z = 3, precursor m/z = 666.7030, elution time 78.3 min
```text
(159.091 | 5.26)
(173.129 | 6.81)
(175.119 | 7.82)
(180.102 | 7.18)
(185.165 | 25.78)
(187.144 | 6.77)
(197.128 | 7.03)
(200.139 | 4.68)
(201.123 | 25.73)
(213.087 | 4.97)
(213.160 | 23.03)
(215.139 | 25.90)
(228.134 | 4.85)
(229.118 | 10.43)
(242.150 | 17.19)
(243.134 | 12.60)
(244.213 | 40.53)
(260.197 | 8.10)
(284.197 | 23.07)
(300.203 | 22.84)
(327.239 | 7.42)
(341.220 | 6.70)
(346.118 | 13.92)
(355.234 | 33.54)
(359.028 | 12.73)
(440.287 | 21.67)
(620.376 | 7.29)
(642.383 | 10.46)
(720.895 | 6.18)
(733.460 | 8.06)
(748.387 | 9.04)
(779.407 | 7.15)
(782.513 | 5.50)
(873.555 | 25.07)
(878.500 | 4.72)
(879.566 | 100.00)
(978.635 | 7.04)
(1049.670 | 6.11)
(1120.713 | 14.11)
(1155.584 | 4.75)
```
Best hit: LETTLTC(+57.02)THQLVVELLK
Estimated confidence: high
Mods: carbamidomethylation on C7
Molecular formula: C88H152N22O28S
Precursor error: +0.2 ppm
Explained intensity: 10%
Backbone bonds with an ion: 4 of 16
Protein: Signal recognition particle subunit SRP68 (EHI_146790, C4MB34)
Position in protein: 406-422
Taxon: Entamoeba histolytica
Observed mass: 1997.087 Da
Ion assignments:
187.144  y3²⁺
215.139  a2
243.134  b2
260.197  y2
720.895  y12²⁺

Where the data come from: Origin (species): Entamoeba histolytica HM-1:IMSS. Experimental condition: strain: HM-1:IMSS; material: trophozoites; genotype: empty vector (pEhEx-HA mock); treatment: DSP crosslinking; medium: BIS medium; extract: anti-HA co-immunoprecipitation eluate. Peptides were generated by digestion with trypsin. Data were collected on Orbitrap Fusion Lumos.